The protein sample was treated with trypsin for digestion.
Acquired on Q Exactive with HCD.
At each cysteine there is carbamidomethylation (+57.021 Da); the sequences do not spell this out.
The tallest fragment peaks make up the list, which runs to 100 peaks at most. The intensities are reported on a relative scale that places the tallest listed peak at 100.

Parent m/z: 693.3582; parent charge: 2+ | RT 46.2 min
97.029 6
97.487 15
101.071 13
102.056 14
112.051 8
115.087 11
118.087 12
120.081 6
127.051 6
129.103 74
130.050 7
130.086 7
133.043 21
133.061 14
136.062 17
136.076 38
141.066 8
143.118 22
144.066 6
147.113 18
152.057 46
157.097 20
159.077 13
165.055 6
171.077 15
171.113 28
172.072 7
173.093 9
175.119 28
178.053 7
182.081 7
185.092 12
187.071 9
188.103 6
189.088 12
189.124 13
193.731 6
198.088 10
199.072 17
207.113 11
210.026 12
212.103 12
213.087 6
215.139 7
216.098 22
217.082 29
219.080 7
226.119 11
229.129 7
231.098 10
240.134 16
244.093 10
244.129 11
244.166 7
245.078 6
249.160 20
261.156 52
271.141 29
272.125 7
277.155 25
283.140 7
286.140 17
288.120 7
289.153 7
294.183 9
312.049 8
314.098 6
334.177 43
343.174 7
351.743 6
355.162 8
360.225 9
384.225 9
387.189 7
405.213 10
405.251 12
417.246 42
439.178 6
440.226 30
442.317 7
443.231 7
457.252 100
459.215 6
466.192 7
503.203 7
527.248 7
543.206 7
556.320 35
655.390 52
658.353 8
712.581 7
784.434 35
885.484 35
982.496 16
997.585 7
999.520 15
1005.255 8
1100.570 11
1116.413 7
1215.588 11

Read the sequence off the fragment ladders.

Charge 2+ and m/z 693.3582 put the neutral mass of the precursor at 1384.702 Da.

Beginning at water plus a proton (19.018), read the y ions from the C-terminus:
y1 175.119: +156.101 = R
y? 457.252: +282.133 = a stretch that the mass alone does not identify
y? 556.320: +99.068 = V
y? 655.390: +99.070 = V
y? 784.434: +129.044 = E
y? 885.484: +101.050 = T
y? 999.520: +114.036 = N
y? 1100.570: +101.050 = T
y? 1215.588: +115.018 = D
Difference between MH+ and the last y ion: 170.12 = a gap that could be A + V, or G + L/I

The b ladder begins at 1.007 (a proton) and is read from the N-terminus:
b2 171.113: +170.106 = a gap that could be A + V, or G + L/I
b3 286.140: +115.027 = D
b4 387.189: +101.049 = T

Result: <gap 170.106>DTNTEVV<gap 282.133>R, incomplete where a mass is shown.

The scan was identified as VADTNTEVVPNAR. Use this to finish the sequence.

Gap 170.106 -> VA (170.106)
Gap 282.133 -> PNA (282.133)
Its calculated mass is 1384.695 Da, and the precursor gives 1384.702.

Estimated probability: 0.99
Interpreted peaks: 175.119 [y1] | 457.252 [y4] | 556.320 [y5] | 655.390 [y6] | 784.434 [y7] | 885.484 [y8] | 999.520 [y9] | 1100.570 [y10] | 1215.588 [y11] | 171.113 [b2] | 286.140 [b3] | 387.189 [b4] | 229.129 [y2-NH3] | 343.174 [y3-NH3] | 440.226 [y4-NH3] | 982.496 [y9-NH3] | 143.118 [a2] | 283.140 [internal PNA] | 288.120 [internal ADT] | 102.056 [immonium E]